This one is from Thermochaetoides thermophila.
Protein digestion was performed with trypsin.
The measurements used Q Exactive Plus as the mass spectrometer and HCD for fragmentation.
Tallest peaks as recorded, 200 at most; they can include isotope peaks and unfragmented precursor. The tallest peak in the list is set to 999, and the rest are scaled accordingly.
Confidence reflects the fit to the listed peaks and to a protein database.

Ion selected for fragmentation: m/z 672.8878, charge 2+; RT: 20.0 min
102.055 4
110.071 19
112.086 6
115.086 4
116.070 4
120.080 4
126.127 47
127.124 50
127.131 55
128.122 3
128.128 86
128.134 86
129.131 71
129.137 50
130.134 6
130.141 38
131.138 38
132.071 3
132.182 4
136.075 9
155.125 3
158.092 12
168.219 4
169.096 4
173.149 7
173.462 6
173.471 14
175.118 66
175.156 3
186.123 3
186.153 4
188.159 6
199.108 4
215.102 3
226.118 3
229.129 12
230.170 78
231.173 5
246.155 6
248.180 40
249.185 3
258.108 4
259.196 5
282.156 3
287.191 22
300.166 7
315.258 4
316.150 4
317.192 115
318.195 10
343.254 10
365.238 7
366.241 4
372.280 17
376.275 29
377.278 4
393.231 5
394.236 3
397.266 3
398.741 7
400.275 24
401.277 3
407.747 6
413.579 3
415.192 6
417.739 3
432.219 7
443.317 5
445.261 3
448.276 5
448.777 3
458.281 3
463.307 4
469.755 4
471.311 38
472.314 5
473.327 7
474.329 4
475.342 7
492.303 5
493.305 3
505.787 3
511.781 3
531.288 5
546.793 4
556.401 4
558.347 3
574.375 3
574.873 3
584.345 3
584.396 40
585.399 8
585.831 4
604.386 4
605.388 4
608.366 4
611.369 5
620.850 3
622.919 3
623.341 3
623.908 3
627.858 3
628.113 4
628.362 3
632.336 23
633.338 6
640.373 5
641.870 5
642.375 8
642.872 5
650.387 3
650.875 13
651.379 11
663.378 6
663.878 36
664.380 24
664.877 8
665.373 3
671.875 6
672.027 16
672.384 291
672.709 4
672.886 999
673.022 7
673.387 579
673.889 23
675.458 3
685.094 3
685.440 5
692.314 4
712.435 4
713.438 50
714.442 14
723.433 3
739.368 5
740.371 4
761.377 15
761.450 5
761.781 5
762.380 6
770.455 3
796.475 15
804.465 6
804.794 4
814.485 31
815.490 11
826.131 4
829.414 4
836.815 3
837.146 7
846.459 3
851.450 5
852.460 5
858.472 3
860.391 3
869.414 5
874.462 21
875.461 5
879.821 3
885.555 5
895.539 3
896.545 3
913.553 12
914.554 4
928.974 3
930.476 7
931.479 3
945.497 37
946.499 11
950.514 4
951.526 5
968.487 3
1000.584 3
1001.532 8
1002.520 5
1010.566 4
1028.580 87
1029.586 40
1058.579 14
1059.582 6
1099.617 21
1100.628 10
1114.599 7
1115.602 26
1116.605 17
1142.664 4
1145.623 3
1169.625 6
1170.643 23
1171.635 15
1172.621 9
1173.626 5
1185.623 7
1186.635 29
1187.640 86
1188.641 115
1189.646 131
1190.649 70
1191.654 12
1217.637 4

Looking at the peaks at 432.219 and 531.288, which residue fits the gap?
Observed difference: 99.069. Matching residue: valine (V). Residue mass: 99.068.

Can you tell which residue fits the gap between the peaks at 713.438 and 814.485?
Gap of 101.047 observed, consistent with residue mass 101.048 for threonine (T).

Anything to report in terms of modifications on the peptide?
Yes. The peptide carries the following: a TMT 6/10/11-plex tag on the N-terminus.

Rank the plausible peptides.
1. [TMT6plex]-GLAIETVDAAR [near certain, 99%]

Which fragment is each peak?
precursor++: 672.886
precursor++ isotope: 673.387
y3+: 317.192
b8+: 1028.580
reporter: 128.128
reporter: 128.134
tag ion: 230.170
reporter: 129.131
y1+: 175.118
reporter: 127.131
b5+: 713.438
reporter: 127.124
reporter: 129.137
reporter: 126.127
b8+ isotope: 1029.586
b4+: 584.396
reporter: 130.141
reporter: 131.138
b3+: 471.311
y9+: 945.497
precursor-H2O++: 663.878
b6+: 814.485
b2+: 400.275
precursor-H2O++ isotope: 664.380
precursor++ 2nd isotope: 673.889
y6+: 632.336
b1+: 287.191
y8+: 874.462
b9+: 1099.617
a2+: 372.280
y7+: 761.377
b6-H2O+: 796.475
b5+ isotope: 714.442
y10+: 1058.579
y1-NH3+: 158.092
y2-NH3+: 229.129
b7+: 913.553
b6+ isotope: 815.490
y9+ isotope: 946.499
b9+ isotope: 1100.628
y3+ isotope: 318.195
b4+ isotope: 585.399
precursor-H2O++ 2nd isotope: 664.877
y4+: 432.219
y3-NH3+: 300.166
reporter: 130.134
y10+ isotope: 1059.582
y4-NH3+: 415.192
Imm-R-NH3: 112.086
y7+ isotope: 762.380
y6+ isotope: 633.338
y2+: 246.155
y5+: 531.288
a5+: 685.440
a1+: 259.196
b3+ isotope: 472.314
y8+ isotope: 875.461
a3+: 443.317
a7+: 885.555
tag ion isotope: 231.173
TVD internal: 316.150
b7+ isotope: 914.554
a4+: 556.401
Imm-E: 102.055
b8-H2O+: 1010.566
DAA internal: 258.108
b7-H2O+ isotope: 896.545
b2+ isotope: 401.277
VD internal: 215.102
a8+: 1000.584
reporter: 128.122
b7-H2O+: 895.539
precursor-H2O++ 3rd isotope: 665.373

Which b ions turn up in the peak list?
b1, b2, b3, b4, b5, b6, b7, b8 and b9.